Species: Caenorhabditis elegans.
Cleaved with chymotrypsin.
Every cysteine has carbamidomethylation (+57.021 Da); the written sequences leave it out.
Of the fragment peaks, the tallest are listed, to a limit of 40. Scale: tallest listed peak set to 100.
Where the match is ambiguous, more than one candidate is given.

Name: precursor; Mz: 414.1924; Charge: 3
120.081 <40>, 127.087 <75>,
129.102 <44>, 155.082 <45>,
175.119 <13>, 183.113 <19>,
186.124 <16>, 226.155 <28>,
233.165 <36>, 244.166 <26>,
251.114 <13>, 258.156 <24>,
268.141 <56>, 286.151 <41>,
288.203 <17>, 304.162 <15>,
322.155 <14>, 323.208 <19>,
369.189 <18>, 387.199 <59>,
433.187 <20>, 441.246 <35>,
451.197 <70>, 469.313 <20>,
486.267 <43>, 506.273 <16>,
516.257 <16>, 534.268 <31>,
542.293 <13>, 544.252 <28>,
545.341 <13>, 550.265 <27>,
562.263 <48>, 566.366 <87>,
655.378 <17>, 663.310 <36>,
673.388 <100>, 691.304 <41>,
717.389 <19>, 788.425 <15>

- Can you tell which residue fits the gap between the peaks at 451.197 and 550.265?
  Measured gap 99.068 versus residue mass 99.068: a match to valine (V).

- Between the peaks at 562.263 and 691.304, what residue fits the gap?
  With a residue mass of 129.043, glutamate (E) matches the gap of 129.041.

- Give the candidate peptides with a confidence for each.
  ERFEEVERM[Oxidation]
Probability correct: 99%

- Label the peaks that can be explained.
  451.197 is y3, 387.199 is y3-CH4SO, 268.141 is b2-H2O, 562.263 is b4, 486.267 is y4-CH4SO, 691.304 is b5, 286.151 is b2, 120.081 is immonium F, 663.310 is a5, 534.268 is a4, 544.252 is b4-H2O, 550.265 is y4, 258.156 is a2, 433.187 is y3-H2O, 322.155 is y2